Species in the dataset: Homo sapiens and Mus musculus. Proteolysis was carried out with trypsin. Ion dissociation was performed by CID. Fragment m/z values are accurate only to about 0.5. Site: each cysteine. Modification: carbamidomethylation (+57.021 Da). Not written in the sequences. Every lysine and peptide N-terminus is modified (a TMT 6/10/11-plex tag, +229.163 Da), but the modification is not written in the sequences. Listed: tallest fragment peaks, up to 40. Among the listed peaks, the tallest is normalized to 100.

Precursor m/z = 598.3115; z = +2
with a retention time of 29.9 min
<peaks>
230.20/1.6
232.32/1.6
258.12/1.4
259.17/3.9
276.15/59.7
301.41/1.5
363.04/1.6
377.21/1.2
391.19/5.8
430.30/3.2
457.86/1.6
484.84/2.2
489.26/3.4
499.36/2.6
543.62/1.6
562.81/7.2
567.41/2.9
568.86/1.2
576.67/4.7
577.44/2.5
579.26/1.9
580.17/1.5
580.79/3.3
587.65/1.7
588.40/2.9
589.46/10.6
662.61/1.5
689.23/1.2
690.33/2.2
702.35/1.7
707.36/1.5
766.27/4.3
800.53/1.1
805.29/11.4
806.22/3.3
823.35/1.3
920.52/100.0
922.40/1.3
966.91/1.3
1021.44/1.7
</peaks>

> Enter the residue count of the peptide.
8 residues long.

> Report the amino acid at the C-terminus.
Arginine, symbol R.

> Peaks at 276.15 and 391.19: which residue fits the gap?
A difference of 115.04 is observed; it matches aspartate (D), residue mass 115.03.

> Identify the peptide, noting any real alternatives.
AELFDDTR (prob. 99%)

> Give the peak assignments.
{"276.15": "y2", "391.19": "y3", "766.27": "y6", "430.30": "b2", "690.33": "b4", "805.29": "b5", "920.52": "b6", "259.17": "y2-NH3", "489.26": "y4-NH3", "589.46": "precursor-H2O^2", "806.22": "b5 13C"}

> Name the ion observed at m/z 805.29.
Peak m/z 805.29 -> b5: the first 5 residues (AELFD), charge 1+.

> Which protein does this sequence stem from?
Transcription termination factor 2 (Ttf2, Q5NC05, Mus musculus), residues 957 to 964.

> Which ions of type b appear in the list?
b2, b4, b5 and b6.